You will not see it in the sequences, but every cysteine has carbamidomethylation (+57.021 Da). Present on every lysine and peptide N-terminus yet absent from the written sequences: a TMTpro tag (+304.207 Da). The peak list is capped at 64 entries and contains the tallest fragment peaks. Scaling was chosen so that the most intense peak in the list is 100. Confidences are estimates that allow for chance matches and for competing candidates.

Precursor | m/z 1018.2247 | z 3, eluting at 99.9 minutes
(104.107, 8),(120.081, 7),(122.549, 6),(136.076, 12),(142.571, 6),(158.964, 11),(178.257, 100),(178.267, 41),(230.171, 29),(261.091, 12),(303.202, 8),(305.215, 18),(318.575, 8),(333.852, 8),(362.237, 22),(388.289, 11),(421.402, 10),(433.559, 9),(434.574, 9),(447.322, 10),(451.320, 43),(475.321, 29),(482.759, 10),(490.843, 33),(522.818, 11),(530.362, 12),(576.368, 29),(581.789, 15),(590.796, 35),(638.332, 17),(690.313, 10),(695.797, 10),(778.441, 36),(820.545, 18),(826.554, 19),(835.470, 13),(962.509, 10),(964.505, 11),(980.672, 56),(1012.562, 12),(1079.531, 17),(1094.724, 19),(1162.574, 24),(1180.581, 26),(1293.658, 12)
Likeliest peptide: GITW(+15.99)GEDTLMEYLENPKK
Est. probability: 90%
Elemental formula: C119[13C]21H221N25[15N]6O41S
Calculated monoisotopic mass: 3051.6409 Da
Error: +3.7 ppm
Matched intensity: 50%
Bond coverage: 12 of 17
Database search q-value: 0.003
Protein: Cytochrome c, somatic (Cycs, P62897)
Stretches of unproven order: M10-E14, P16-K17
Assigned peaks: 136.076: imm. Y, 261.091: internal ME, 305.215: intact tag, 362.237: b1, 447.322: a2, 451.320: y1, 475.321: b2, 490.843: y3^2, 530.362: internal PK, 576.368: b3, 778.441: b4, 835.470: b5, 964.505: b6, 980.672: y3, 1079.531: b7, 1094.724: y4, 1162.574: b8-H2O, 1180.581: b8, 1293.658: b9

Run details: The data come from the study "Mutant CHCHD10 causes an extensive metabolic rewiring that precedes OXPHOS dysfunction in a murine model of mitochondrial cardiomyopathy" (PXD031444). The sample analysed here came from Mus musculus. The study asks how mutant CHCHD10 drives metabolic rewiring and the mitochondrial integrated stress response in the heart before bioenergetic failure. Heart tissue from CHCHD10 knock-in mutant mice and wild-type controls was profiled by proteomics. Recorded for this sample: material: heart. Protease for the digest: trypsin. Tandem mass spectra were obtained on Orbitrap Fusion Lumos by means of HCD fragmentation.